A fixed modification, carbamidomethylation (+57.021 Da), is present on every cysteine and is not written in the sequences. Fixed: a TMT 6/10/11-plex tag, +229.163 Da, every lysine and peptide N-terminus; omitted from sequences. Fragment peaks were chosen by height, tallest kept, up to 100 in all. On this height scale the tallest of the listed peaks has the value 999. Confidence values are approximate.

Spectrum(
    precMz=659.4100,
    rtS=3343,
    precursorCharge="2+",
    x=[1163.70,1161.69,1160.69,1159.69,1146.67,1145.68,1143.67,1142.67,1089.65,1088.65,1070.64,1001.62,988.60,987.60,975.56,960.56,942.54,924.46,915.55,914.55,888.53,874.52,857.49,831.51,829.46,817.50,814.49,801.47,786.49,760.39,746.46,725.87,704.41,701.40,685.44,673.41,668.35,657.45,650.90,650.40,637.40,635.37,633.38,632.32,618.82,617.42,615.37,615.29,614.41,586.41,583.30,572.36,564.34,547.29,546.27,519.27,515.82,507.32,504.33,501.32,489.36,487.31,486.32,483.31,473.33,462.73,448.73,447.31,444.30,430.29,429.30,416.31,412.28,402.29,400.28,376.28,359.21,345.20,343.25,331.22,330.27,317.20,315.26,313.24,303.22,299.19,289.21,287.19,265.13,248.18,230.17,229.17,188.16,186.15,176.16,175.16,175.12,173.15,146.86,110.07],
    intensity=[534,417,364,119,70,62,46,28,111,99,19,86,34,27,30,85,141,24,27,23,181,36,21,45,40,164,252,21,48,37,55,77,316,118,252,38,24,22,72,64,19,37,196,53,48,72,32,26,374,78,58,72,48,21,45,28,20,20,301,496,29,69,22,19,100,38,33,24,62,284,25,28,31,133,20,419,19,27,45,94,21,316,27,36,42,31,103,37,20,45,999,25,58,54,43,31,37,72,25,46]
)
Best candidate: SLALAEQK (near certain)
PTMs: only the fixed ones
Elemental formula: C53[13C]8H106N12[15N]2O17
Monoisotopic mass: 1316.8069 Da
Precursor error: -1.1 ppm
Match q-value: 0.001
Neutral mass: 1316.805 Da
Order not fixed by the main ion series: none
Ions assigned:
376.28 y1
504.33 y2
633.38 y3
704.41 y4
817.50 y5
888.53 y6
1001.62 y7
317.20 b1
430.29 b2
501.32 b3
614.41 b4
685.44 b5
814.49 b6
942.54 b7
486.32 y2-18
487.31 y2-17
615.37 y3-18
412.28 b2-18
483.31 b3-18
289.21 a1
402.29 a2
473.33 a3
586.41 a4
657.45 a5
786.49 a6
914.55 a7
650.40 p-18(2+)
650.90 p-17(2+)
230.17 tag ion
915.55 a7 M+1

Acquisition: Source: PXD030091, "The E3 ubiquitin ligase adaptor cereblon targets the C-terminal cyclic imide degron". Organisms in this study: Homo sapiens and Bos taurus. Experimental condition: strain: MM.1S; material: cells. Proteins were proteolysed with trypsin. Tandem mass spectra were obtained on Orbitrap Fusion Lumos by means of HCD fragmentation.